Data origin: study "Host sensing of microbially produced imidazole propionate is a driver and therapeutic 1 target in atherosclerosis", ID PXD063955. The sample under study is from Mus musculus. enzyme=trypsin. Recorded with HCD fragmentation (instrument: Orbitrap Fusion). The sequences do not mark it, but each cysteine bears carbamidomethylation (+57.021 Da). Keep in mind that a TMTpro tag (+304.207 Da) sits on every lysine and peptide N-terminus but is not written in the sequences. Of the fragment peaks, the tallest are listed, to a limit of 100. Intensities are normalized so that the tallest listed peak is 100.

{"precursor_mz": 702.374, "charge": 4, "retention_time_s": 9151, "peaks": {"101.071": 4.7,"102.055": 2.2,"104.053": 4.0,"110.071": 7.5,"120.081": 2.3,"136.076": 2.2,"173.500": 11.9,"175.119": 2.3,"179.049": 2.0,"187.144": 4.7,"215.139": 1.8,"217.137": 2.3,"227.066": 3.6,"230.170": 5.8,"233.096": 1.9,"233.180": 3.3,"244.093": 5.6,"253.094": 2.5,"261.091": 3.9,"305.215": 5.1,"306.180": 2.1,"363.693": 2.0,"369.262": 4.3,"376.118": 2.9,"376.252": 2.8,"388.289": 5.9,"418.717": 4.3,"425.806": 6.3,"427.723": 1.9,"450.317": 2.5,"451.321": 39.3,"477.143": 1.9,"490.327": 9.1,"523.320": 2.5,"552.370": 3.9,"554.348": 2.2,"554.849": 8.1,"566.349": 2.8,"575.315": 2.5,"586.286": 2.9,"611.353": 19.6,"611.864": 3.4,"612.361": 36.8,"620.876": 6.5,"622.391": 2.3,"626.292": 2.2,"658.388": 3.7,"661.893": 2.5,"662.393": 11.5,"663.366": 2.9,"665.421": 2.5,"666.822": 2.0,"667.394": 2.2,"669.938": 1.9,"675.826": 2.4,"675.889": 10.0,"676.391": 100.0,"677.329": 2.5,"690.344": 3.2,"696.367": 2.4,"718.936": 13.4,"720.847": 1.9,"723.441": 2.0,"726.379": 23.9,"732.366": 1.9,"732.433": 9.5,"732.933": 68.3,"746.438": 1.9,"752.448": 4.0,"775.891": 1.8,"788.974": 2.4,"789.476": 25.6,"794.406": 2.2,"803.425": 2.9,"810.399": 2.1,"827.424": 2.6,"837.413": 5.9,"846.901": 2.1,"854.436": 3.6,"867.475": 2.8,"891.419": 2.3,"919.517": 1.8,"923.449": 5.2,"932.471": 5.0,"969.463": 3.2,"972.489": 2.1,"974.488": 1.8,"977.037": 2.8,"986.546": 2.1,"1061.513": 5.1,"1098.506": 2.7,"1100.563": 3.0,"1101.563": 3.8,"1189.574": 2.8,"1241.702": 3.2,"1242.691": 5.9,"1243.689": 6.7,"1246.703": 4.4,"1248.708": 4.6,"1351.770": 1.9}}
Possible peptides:
#1 KLEEDQIIMEDQN(deam)CK - 99%
Modified residues: deamidation on N13 | Molecular formula: C101[13C]21H203N23[15N]6O40S2 | Calculated mass: 2805.4710 Da | Backbone bonds with an ion: 14 of 14 | Species: Mus musculus | Neutral mass: 2805.467 Da | Order taken from the database: none
What each peak is: 451.321 is y1 | 611.353 is y2 | 306.180 is y2 2+ | 726.379 is y3 | 363.693 is y3 2+ | 854.436 is y4 | 427.723 is y4 2+ | 969.463 is y5 | 1098.506 is y6 | 369.262 is b1 2+ | 425.806 is b2 2+ | 490.327 is b3 2+ | 554.849 is b4 2+ | 612.361 is b5 2+ | 1351.770 is b6 | 676.391 is b6 2+ | 732.933 is b7 2+ | 789.476 is b8 2+ | 919.517 is b10 2+ | 977.037 is b11 2+ | 837.413 is y4-NH3 | 233.096 is internal ME-CO | 244.093 is internal DQ | 261.091 is internal ME | 376.118 is internal MED | 101.071 is imm. Q | 102.055 is imm. E | 104.053 is imm. M | 305.215 is intact tag